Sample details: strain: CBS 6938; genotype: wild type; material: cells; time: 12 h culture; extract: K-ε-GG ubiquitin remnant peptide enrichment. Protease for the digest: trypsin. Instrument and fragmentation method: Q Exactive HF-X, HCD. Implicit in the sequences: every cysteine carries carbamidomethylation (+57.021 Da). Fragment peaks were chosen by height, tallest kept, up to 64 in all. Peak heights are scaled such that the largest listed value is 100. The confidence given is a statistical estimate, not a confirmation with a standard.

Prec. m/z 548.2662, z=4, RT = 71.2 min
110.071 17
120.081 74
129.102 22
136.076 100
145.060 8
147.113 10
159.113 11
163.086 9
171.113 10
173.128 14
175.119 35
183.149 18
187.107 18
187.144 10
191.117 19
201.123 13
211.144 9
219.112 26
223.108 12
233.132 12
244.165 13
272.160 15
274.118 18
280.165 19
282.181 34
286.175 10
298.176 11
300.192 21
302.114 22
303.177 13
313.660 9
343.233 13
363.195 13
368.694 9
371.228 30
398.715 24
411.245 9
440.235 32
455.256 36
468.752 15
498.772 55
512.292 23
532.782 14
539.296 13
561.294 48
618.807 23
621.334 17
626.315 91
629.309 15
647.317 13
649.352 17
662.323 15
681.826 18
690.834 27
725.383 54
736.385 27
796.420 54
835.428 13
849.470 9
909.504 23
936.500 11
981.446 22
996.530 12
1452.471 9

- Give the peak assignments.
  175.119 (y1 +R) | 411.245 (y3 +HV) | 512.292 (y4 +T) | 649.352 (y5 +H) | 736.385 (y6 +S) | 368.694 (y6++) | 849.470 (y7 +L) | 936.500 (y8 +S) | 468.752 (y8++) | 532.782 (y10++ +GA) | 561.294 (y11++ +G) | 618.807 (y12++ +D) | 662.323 (y13++ +S) | 690.834 (y14++ +G) | 219.112 (b2 +FA) | 647.317 (b6) | 681.826 (y14-H2O++) | 629.309 (b6-H2O) | 191.117 (a2) | 272.160 (internal-ASL) | 280.165 (internal-PLS-H2O) | 298.176 (internal-PLS) | 110.071 (immonium H) | 120.081 (immonium F) | 136.076 (immonium Y)

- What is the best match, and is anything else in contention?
    FAMPLSYGSDGGASLSHTHVR	high